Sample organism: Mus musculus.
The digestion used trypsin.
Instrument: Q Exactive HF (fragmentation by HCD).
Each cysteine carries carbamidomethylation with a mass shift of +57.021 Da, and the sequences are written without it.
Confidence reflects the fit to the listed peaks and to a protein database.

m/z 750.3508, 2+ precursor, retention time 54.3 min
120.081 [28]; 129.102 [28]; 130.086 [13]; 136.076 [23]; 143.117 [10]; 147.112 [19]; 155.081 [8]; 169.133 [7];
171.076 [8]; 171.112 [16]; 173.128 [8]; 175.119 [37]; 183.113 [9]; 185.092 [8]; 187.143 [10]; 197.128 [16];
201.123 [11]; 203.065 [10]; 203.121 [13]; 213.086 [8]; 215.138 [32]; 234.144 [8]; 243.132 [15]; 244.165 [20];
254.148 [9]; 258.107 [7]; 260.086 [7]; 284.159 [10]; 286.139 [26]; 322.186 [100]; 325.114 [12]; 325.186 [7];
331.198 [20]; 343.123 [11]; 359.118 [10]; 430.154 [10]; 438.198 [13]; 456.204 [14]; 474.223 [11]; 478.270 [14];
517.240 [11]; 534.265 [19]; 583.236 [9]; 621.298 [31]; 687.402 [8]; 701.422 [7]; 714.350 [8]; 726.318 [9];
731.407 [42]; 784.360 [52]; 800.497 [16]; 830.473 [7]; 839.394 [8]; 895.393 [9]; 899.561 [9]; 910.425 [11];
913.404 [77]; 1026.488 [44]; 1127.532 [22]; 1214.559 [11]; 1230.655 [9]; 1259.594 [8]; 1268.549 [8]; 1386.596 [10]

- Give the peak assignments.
  322.186: y2, 913.404: y7, 784.360: y6, 1026.488: y8, 175.119: y1, 215.138: TI internal, 621.298: y5, 120.081: imm F, 286.139: b3, 136.076: imm Y, 1127.532: y9, 534.265: y4, 197.128: TI-H2O internal, 171.112: b2, 243.132: IE internal, 456.204: b5-H2O, 1214.559: y10, 517.240: y4-NH3, 474.223: b5, 187.143: TI-CO internal, 203.065: DS internal, 143.117: a2, 895.393: y7-H2O, 213.086: PD internal, 185.092: SP internal, 260.086: GDS internal

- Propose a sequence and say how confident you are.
  LGDSTIEYSPDFR, confident

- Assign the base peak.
  The ion y2 gives the peak at m/z 322.186; it corresponds to the last 2 residues (FR), charge 1+.